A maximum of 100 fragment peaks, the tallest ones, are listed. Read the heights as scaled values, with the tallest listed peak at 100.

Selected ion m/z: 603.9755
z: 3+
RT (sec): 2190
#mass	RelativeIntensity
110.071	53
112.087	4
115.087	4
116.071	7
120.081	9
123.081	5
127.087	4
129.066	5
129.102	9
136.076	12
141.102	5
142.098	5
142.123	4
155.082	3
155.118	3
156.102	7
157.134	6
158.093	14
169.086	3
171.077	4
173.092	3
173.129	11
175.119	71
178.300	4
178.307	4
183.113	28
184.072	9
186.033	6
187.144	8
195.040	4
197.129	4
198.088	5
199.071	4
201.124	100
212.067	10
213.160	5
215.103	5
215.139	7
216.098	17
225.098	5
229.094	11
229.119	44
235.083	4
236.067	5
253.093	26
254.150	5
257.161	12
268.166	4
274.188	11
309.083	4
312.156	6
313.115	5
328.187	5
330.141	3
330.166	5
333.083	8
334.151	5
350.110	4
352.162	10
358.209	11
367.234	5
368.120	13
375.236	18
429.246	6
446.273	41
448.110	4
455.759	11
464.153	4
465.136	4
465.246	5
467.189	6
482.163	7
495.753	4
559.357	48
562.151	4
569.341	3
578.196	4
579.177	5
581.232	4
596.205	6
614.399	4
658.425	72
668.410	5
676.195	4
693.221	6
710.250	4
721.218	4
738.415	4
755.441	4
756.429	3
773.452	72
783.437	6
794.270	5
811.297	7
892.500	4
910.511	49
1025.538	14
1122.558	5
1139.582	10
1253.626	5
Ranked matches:
#1 IDITNNNDHDVLATVR, high
Formula: C75H124N24O28
Calculated mass: 1808.9017 Da
Precursor mass error: +1.6 ppm
Protein match: Hemocyanin subunit 1 (A0A0U1ZVT9)
Protein positions: 487-502
Observed mass: 1808.905 Da
Assignments: 175.12: y1, 274.19: y2, 375.24: y3, 446.27: y4, 559.36: y5, 658.43: y6, 773.45: y7, 910.51: y8, 455.76: y8 2+, 1025.54: y9, 1139.58: y10, 1253.63: y11, 229.12: b2, 158.09: y1-NH3, 257.16: y2-NH3, 358.21: y3-NH3, 429.25: y4-NH3, 755.44: y7-H2O, 756.43: y7-NH3, 892.50: y8-H2O, 1122.56: y10-NH3, 201.12: a2, 155.08: internal AT-H2O, 173.09: internal AT, 187.14: internal IT-CO, 197.13: internal IT-H2O, 198.09: internal TN-H2O, 213.16: internal VL, 215.10: internal DV, 215.14: internal IT, 216.10: internal TN, 225.10: internal DH-CO, 229.09: internal NN, 253.09: internal DH, 312.16: internal DIT-H2O, 328.19: internal DVL, 330.14: internal TNN, 330.17: internal DIT, 352.16: internal HDV, 368.12: internal DHD, 465.25: internal HDVL, 467.19: internal DHDV, 482.16: internal NDHD, 110.07: Imm-H, 112.09: Imm-R-NH3

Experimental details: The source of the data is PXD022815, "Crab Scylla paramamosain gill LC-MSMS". The sample under study is from Scylla paramamosain. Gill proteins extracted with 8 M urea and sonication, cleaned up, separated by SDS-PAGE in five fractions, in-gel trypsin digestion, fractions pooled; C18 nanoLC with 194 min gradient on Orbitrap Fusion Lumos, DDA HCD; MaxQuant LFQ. The peptides come from proteins digested with trypsin. Instrument used: Orbitrap Fusion Lumos. Fragmentation used: HCD.